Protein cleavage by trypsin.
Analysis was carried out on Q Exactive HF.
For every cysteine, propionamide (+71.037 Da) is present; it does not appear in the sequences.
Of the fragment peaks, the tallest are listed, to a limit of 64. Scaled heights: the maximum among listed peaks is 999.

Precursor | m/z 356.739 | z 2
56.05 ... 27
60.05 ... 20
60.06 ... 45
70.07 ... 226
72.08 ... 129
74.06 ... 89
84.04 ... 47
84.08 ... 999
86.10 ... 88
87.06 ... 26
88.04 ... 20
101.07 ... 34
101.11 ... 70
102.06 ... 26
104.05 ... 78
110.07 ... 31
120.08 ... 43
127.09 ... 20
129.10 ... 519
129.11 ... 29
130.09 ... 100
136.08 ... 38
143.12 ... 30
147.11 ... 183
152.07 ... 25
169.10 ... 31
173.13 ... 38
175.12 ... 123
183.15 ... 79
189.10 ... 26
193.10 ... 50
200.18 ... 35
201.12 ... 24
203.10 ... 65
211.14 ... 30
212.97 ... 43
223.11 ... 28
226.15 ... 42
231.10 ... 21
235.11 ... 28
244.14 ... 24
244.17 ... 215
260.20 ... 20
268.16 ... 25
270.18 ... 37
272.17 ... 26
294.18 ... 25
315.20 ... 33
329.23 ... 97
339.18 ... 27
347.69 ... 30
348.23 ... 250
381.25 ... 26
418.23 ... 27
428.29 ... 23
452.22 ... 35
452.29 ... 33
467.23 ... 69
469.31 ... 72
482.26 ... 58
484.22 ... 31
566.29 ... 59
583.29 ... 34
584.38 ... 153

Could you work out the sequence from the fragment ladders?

The precursor m/z of 356.739 at charge 2+ translates to a neutral mass of 711.463 Da.

Starting from water plus a proton (19.018), the y series reads from the C-terminus:
y1 147.11: +128.09 = K
y2 244.17: +97.06 = P
y3 315.20: +71.03 = A
y4 428.29: +113.09 = L/I
y 584.38: +156.09 = a gap (could be R, or G + V, in either order)
From the last y ion to the intact peptide (MH+): 128.09 = K

Partial sequence: K(156.09 Da)LAPK. Leu and Ile weigh the same, so both are written L.

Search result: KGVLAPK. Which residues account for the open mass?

The gap of 156.09 is GV, calculated 156.090.
Total: 711.464 Da calculated, 711.463 Da from the precursor.

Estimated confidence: fairly high, 95%
Annotation: [(70.07, "imm P"), (72.08, "imm V"), (84.08, "imm K-NH3"), (86.10, "imm L/I"), (101.11, "a1"), (129.10, "y1-H2O"), (130.09, "y1-NH3"), (147.11, "y1"), (169.10, "b2-NH3"), (226.15, "b5-H2O^2+"), (244.17, "y2"), (268.16, "b3-NH3"), (270.18, "internal GVL"), (315.20, "y3"), (348.23, "precursor-NH3^2+"), (381.25, "b4-NH3"), (428.29, "y4"), (452.29, "b5-NH3"), (469.31, "b5"), (584.38, "y6")]